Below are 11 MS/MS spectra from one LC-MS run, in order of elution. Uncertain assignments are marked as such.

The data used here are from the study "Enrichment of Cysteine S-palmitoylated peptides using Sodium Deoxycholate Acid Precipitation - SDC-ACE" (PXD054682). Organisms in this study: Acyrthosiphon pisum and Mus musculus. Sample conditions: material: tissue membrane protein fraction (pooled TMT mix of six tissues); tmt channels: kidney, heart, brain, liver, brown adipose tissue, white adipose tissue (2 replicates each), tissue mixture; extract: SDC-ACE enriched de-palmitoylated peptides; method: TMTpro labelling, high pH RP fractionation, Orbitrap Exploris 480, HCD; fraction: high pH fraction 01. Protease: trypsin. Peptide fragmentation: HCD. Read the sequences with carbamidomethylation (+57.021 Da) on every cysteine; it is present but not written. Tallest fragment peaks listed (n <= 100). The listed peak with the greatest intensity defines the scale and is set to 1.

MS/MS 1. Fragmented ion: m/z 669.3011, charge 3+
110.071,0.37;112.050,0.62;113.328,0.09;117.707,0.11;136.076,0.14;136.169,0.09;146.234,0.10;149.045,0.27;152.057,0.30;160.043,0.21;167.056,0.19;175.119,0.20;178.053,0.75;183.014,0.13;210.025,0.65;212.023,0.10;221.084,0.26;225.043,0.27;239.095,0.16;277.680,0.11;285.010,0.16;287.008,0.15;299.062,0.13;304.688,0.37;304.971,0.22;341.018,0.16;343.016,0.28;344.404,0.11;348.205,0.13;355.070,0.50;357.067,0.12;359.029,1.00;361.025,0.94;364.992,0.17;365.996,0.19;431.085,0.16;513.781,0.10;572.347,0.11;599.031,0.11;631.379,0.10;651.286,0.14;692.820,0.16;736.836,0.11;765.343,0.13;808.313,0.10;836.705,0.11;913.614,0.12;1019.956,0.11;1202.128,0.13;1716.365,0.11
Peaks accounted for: no ion series assigned
Interpretation: none found

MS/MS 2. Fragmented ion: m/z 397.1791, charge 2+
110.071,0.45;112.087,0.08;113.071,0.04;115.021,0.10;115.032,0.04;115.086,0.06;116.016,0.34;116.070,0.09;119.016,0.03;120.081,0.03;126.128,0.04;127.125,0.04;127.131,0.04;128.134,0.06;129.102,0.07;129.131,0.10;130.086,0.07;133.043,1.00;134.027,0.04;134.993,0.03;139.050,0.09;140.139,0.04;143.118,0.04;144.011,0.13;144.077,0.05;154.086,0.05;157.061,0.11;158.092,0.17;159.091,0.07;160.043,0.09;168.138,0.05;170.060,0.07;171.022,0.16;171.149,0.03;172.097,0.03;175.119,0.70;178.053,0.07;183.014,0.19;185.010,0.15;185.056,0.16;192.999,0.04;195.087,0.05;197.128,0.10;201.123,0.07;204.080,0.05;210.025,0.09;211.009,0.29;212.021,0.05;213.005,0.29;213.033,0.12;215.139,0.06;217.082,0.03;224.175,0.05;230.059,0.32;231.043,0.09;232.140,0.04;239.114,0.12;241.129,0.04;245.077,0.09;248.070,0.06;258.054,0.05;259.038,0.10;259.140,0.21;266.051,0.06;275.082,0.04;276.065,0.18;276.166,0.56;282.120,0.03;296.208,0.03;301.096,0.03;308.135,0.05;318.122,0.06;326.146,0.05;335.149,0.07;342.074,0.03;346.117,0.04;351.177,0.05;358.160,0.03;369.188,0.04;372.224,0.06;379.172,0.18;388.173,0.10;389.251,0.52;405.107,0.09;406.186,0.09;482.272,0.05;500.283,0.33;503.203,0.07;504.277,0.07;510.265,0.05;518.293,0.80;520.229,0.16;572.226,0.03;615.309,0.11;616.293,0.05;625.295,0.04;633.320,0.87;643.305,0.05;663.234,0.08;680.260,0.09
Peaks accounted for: no ion series assigned
Interpretation: none found

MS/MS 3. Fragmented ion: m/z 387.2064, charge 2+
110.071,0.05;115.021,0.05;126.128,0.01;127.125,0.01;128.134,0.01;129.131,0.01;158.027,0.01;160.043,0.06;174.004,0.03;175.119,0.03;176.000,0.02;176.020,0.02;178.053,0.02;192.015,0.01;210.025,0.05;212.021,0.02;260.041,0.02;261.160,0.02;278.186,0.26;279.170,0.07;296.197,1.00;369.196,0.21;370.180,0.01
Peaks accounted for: no ion series assigned
Interpretation: unidentified

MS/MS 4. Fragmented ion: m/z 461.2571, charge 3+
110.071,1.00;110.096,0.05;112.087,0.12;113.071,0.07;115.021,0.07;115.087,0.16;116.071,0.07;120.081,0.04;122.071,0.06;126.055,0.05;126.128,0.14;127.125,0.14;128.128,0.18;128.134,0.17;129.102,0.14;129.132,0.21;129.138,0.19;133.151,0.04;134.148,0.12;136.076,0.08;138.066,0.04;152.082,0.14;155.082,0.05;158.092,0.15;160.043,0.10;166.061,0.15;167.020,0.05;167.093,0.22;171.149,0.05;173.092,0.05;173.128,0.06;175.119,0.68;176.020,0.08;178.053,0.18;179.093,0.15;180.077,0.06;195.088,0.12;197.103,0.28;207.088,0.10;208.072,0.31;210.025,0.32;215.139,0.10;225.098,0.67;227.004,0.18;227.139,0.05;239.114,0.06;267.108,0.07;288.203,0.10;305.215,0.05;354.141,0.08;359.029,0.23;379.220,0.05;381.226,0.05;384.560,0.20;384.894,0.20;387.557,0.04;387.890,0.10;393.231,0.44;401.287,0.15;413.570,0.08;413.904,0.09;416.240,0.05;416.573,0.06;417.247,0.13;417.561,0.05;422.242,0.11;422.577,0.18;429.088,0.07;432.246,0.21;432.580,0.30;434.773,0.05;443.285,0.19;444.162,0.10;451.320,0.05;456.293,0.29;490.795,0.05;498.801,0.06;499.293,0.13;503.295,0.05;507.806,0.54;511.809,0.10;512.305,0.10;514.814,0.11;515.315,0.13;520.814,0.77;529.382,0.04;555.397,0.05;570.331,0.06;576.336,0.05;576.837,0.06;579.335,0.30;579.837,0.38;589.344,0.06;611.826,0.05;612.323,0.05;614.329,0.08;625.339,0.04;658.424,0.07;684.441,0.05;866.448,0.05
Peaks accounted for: no ion series assigned
Interpretation: unknown

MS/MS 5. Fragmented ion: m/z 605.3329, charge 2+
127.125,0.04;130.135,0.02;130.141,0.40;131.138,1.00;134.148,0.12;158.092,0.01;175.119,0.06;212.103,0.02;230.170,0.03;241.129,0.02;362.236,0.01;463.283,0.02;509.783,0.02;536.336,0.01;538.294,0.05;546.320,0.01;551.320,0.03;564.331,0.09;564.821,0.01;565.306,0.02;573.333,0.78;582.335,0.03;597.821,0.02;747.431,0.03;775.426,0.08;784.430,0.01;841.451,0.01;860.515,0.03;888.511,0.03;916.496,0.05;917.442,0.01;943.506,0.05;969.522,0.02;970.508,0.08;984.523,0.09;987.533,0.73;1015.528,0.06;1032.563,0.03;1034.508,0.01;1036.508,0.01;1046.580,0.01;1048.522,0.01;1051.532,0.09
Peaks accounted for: no ion series assigned
Interpretation: no confident match

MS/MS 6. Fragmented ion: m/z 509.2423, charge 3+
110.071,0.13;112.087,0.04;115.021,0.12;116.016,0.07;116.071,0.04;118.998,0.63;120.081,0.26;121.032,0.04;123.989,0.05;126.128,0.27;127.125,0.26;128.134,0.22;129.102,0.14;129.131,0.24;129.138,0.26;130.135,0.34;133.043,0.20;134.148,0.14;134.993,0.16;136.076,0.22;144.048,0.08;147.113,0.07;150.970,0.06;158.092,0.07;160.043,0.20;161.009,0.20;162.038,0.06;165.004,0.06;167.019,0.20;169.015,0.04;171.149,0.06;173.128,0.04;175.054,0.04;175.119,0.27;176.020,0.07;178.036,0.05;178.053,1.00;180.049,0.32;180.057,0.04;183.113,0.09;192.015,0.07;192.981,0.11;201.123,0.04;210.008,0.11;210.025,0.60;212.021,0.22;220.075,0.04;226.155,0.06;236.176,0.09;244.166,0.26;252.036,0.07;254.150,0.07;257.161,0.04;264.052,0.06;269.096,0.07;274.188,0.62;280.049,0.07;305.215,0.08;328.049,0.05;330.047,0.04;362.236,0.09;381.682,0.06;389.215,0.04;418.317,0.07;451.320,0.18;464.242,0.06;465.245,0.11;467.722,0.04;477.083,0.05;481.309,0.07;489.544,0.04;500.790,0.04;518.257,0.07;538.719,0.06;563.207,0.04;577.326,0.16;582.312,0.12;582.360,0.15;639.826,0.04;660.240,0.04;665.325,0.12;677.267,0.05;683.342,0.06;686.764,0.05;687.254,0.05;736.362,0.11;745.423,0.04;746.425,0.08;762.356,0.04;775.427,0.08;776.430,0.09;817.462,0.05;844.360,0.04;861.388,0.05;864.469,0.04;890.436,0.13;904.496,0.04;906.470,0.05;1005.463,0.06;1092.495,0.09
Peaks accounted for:
m/z 112.087: R-NH3 immonium
m/z 120.081: F immonium
m/z 133.043: a1
m/z 158.092: y1-NH3
m/z 175.119: y1
m/z 220.075: a2
m/z 257.161: y2-NH3
m/z 274.188: y2
m/z 389.215: y3
m/z 518.257: y4
m/z 582.312: y10++
m/z 639.826: y11++
m/z 660.240: b6-NH3
m/z 665.325: y5
m/z 677.267: b6
m/z 683.342: y12++
m/z 736.362: y6
m/z 844.360: b8-NH3
m/z 861.388: b8
m/z 906.470: y8
Interpretation: CSDTRGIAFEDVR
Estimated probability: 0.99
Next best: n/a

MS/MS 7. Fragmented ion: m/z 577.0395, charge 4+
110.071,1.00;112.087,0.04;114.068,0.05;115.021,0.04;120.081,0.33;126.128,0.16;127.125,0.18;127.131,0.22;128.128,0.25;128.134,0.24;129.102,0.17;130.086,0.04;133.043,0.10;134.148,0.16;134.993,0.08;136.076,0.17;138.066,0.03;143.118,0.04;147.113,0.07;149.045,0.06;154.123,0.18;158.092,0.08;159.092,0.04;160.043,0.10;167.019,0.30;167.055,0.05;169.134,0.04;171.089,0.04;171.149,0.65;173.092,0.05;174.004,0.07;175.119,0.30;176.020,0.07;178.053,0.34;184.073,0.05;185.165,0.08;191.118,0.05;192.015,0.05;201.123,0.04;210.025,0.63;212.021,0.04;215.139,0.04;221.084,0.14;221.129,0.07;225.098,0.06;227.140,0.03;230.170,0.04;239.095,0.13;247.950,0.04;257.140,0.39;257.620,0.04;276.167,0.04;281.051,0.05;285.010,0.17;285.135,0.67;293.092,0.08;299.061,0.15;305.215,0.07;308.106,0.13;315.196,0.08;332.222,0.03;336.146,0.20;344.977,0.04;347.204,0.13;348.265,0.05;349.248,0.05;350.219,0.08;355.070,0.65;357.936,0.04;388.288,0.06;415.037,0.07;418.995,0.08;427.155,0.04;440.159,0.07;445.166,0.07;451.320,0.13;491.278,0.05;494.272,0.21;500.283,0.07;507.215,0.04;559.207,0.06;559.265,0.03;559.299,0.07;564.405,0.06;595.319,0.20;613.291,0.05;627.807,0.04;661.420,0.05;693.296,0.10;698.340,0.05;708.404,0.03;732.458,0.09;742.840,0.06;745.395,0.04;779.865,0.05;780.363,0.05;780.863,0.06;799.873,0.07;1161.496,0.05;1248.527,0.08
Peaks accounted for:
m/z 110.071: H immonium
m/z 112.087: R-NH3 immonium
m/z 120.081: F immonium
m/z 133.043: C(cam) immonium
m/z 158.092: y1-NH3
m/z 175.119: y1
m/z 185.165: a2
m/z 276.167: y2
m/z 347.204: y3
m/z 350.219: b3
m/z 494.272: b5
m/z 595.319: y5
m/z 613.291: b12++
m/z 698.340: b14++
m/z 708.404: y6
m/z 745.395: y14-H2O++
Interpretation: LVHSGSGCRSPSLGSDLTFATR
Estimated probability: 0.90
Next best: n/a

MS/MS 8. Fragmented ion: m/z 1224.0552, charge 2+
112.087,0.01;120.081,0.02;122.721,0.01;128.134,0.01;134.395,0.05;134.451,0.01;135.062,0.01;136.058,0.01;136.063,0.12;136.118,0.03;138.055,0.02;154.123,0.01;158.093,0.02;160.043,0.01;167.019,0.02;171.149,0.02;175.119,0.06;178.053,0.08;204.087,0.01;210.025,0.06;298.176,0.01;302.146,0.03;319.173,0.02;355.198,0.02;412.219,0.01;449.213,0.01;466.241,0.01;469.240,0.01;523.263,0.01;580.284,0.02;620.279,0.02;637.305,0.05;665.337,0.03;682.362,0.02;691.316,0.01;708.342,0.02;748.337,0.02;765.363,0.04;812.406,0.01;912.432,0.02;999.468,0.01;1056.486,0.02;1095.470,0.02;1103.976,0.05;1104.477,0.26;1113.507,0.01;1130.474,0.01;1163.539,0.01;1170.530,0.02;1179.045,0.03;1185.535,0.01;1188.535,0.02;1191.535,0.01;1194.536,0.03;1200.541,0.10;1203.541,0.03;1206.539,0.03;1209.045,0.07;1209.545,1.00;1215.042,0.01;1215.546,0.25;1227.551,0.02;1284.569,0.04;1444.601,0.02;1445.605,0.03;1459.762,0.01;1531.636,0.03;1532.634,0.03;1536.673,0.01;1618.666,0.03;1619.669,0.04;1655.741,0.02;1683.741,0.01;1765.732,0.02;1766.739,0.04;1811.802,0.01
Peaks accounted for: no ion series assigned
Interpretation: no reliable match

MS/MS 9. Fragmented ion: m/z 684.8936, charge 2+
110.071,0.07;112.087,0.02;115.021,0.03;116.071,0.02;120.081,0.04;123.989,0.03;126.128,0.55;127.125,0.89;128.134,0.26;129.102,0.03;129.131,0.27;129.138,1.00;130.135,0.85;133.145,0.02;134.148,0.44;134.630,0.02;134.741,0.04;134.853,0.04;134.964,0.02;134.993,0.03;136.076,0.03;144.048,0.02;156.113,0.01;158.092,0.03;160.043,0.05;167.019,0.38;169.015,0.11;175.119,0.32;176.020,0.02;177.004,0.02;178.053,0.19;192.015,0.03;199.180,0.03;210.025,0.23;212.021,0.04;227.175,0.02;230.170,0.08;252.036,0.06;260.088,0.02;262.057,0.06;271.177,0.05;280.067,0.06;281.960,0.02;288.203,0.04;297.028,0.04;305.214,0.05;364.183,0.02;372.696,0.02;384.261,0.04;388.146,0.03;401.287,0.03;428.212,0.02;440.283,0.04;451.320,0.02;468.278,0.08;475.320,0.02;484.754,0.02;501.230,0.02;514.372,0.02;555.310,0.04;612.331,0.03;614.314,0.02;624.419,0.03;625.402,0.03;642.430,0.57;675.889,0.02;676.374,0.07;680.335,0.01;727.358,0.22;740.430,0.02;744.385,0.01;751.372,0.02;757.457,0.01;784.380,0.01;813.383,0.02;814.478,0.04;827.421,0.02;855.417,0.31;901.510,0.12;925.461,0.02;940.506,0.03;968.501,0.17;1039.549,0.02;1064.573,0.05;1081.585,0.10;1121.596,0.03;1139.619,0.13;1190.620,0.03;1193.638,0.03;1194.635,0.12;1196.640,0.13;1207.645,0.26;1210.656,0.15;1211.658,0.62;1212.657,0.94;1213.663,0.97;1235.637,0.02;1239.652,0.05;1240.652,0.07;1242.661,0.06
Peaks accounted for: no ion series assigned
Interpretation: no peptide assigned

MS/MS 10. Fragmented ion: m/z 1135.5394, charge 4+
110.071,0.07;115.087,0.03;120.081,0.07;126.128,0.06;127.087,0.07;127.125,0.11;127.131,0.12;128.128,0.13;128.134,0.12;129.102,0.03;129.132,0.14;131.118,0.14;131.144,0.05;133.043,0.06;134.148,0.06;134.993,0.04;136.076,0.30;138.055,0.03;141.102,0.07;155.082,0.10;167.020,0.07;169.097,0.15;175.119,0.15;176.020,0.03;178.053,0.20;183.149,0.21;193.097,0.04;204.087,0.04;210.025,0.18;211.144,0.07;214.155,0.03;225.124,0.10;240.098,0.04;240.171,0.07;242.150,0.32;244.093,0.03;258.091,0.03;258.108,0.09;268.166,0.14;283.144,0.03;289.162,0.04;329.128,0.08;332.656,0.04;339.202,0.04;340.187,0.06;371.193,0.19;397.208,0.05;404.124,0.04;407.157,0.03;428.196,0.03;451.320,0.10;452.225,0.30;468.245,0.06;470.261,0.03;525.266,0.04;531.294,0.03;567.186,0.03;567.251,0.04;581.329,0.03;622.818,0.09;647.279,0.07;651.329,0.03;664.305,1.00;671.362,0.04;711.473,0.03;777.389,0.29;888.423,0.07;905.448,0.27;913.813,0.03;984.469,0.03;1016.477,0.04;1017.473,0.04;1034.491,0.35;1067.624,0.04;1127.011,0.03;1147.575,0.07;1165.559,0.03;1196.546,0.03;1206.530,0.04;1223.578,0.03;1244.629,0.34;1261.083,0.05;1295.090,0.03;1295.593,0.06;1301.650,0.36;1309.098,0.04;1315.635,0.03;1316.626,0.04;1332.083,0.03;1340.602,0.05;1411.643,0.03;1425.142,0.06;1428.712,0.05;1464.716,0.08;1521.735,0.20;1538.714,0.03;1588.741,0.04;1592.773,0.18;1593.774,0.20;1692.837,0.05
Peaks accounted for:
m/z 120.081: F immonium
m/z 127.087: int. GP-CO
m/z 133.043: C(cam) immonium
m/z 136.076: Y immonium
m/z 141.102: int. PA-CO
m/z 155.082: int. GP
m/z 169.097: int. PA
m/z 175.119: y1
m/z 183.149: int. PI-CO
m/z 211.144: int. PI
m/z 214.155: a2
m/z 225.124: b2-NH3
m/z 240.098: int. QE-H2O
m/z 242.150: b2
m/z 244.093: int. DQ
m/z 258.091: int. CP
m/z 258.108: int. QE
m/z 268.166: int. PAV
m/z 289.162: y2
m/z 329.128: int. CPA
m/z 332.656: y5++
m/z 339.202: int. QLP
m/z 340.187: int. PIE
m/z 371.193: b3
m/z 397.208: int. GPIE
m/z 404.124: int. DQC
m/z 407.157: int. YDQ
m/z 428.196: int. CPAV
m/z 452.225: y3
m/z 468.245: int. PIEQ
m/z 470.261: b4
m/z 567.186: int. YDQC
m/z 567.251: y4
m/z 581.329: int. PIEQL
m/z 622.818: y10++
m/z 647.279: y5-NH3
m/z 651.329: y11++
m/z 664.305: y5
m/z 777.389: y6
m/z 888.423: y7-NH3
m/z 905.448: y7
m/z 984.469: y25+++
m/z 1016.477: y8-H2O
m/z 1017.473: y8-NH3
m/z 1034.491: y8
m/z 1147.575: y9
m/z 1196.546: b19++
m/z 1244.629: y10
m/z 1301.650: y11
m/z 1315.635: b11
m/z 1332.083: b21-NH3++
m/z 1340.602: b21++
m/z 1428.712: b12
m/z 1464.716: y12
m/z 1521.735: y13
m/z 1588.741: b13
m/z 1592.773: y14
m/z 1593.774: y14 iso1
Interpretation: IQEVDAQM[Oxidation]LRDICSKYFYDQCPAVAGYGPIEQLPDYNR
Estimated probability: 0.90
Next best: n/a

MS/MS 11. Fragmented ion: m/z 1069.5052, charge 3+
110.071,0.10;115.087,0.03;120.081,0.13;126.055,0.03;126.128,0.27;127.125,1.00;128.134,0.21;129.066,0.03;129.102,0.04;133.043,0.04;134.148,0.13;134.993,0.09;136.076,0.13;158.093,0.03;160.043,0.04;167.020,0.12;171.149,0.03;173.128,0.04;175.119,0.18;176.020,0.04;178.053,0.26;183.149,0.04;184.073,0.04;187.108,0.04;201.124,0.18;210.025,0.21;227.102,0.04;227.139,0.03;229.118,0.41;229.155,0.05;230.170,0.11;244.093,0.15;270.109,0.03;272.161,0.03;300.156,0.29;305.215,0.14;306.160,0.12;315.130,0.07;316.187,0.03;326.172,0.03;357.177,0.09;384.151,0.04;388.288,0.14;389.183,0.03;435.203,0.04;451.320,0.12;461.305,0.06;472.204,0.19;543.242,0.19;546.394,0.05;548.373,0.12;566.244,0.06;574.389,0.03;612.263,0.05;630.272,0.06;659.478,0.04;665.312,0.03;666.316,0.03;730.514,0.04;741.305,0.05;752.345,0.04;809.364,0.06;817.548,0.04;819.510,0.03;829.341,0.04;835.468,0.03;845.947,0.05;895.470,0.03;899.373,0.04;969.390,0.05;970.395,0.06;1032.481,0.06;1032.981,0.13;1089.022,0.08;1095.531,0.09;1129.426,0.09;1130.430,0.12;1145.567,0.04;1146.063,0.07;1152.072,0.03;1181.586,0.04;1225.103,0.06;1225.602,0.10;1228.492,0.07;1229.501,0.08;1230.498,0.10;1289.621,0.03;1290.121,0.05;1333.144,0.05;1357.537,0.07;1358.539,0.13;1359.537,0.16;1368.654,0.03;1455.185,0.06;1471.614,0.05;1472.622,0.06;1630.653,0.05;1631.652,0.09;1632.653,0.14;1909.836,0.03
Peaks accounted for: no ion series assigned
Interpretation: unassigned